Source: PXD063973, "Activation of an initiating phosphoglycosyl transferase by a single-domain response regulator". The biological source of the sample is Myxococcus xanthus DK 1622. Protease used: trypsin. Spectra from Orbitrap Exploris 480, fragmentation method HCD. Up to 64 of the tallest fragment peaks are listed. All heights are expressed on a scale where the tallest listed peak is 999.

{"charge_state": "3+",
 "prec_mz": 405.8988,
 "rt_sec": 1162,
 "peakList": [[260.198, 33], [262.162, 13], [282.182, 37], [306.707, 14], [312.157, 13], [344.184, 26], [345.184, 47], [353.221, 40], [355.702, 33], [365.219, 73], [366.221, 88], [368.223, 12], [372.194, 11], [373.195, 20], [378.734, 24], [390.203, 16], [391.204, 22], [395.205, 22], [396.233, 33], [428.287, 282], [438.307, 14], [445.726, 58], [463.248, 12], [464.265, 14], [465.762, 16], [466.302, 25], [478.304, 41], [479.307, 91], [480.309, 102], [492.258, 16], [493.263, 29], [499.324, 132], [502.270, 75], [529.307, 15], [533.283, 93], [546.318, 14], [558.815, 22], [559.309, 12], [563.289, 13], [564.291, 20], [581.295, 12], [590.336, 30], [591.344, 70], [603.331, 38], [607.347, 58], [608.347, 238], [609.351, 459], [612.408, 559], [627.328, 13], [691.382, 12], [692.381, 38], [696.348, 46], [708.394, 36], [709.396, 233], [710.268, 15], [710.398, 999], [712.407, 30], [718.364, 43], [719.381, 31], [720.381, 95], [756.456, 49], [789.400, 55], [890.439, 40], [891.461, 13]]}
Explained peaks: 395.205 [y7++], 445.726 [y8++], 480.309 [b5-H2O], 493.263 [y9-H2O++], 502.270 [y9++], 546.318 [y4], 558.815 [y10++], 603.331 [y5], 608.347 [precursor++], 709.396 [b8-H2O], 718.364 [y6], 789.400 [y7], 890.439 [y8]
Proposed peptide: VLLTADGGWRK
P(correct): 0.90
Molecular formula: C55H90N16O15
Mass error: -2.1 ppm
Bond coverage: 7 of 10
Observed mass: 1214.675 Da
Stretches of unproven order: G8-K11